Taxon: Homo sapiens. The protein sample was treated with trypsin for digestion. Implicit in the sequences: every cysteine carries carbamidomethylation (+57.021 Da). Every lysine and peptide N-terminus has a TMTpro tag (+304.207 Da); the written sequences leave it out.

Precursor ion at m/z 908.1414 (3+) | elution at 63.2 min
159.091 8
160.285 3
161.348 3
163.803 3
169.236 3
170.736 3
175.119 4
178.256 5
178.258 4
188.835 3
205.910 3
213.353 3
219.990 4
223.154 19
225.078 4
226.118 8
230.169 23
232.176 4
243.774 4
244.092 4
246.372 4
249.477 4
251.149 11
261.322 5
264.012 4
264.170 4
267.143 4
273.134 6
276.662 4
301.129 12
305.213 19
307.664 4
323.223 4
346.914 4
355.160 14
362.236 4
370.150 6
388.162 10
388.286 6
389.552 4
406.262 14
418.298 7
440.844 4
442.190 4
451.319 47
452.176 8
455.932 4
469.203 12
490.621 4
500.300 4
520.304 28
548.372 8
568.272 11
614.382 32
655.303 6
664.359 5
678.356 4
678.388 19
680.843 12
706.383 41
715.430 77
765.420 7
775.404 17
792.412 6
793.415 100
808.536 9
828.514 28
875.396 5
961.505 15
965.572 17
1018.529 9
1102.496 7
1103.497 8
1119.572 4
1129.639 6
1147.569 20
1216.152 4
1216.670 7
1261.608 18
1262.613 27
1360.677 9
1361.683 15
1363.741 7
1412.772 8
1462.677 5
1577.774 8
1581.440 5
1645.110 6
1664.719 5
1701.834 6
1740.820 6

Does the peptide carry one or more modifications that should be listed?
No, none to report.

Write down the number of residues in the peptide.
18 residues in total.

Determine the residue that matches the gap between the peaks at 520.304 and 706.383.
The distance between the peaks is 186.079, which fits the residue mass of tryptophan (W), 186.079.

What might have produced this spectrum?
1) TNWSPAGENVFSYHITYK [high, 99%]

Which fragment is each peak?
  159.091 imm(W)
  223.154 internal HI-CO
  226.118 internal PAG
  244.092 internal EN
  251.149 internal HI
  273.134 internal NW-CO
  301.129 internal NW
  305.213 whole tag
  355.160 internal PAGE
  370.150 internal NWS-H2O
  388.162 internal NWS
  406.262 b_1
  451.319 y_1
  469.203 internal PAGEN
  520.304 b_2
  568.272 internal PAGENV
  614.382 y_2
  678.388 a_3
  706.383 b_3
  715.430 y_3
  765.420 a_4
  775.404 b_4-H2O
  793.415 b_4
  828.514 y_4
  961.505 b_6
  965.572 y_5
  1018.529 b_7
  1119.572 a_8
  1147.569 b_8
  1261.608 b_9
  1262.613 b_9 iso1
  1360.677 b_10
  1740.820 b_13-NH3

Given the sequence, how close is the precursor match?
The calculated value is m/z 908.1422, and the resulting error is -0.9 ppm.

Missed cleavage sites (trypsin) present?
None were missed.